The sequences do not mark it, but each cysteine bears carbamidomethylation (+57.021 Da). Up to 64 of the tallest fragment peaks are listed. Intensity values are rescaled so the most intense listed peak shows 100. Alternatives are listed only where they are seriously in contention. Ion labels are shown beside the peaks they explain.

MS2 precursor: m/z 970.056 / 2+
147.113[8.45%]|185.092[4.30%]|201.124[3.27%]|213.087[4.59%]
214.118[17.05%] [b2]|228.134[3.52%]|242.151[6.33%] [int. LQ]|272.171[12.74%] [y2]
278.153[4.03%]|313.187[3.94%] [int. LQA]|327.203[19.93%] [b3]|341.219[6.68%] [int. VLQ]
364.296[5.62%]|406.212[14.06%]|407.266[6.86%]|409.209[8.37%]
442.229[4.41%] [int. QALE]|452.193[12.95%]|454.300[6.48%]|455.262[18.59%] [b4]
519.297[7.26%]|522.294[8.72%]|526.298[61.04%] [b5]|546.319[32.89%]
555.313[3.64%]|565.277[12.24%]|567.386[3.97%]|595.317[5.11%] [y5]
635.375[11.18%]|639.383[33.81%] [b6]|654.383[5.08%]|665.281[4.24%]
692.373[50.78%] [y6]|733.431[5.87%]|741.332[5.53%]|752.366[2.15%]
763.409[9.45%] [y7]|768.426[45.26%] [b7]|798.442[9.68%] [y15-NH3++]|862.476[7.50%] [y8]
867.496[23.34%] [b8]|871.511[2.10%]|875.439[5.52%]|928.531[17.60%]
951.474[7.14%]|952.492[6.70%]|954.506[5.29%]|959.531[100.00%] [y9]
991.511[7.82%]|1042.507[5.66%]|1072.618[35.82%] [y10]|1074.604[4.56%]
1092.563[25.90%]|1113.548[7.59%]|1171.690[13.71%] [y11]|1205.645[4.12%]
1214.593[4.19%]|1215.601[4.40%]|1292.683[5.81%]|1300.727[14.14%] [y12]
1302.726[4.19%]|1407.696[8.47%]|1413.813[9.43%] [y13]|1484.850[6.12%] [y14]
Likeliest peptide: [+43.0058]-AVLQALEVLPVAPPPEPR
Estimated probability: 99%
Lower-ranked matches: none in contention
Modified residues: carbamylation on the N-terminus | Formula: C89H147N23O25 | Protein match: ATPase family AAA domain-containing protein 2 (ATAD2, Q6PL18) | Protein positions: 951-968 | Measured neutral mass: 1938.097 Da | Order not shown by the fragments: A1-V2, P14-E16, P17-R18

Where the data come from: The sample was prepared from Homo sapiens. Sample conditions: strain: U2OS; treatment: hydroxyurea; time: 2 h; extract: His10-SUMO-2 conjugate purification (denaturing). Protease for the digest: trypsin. Peptide fragmentation: HCD.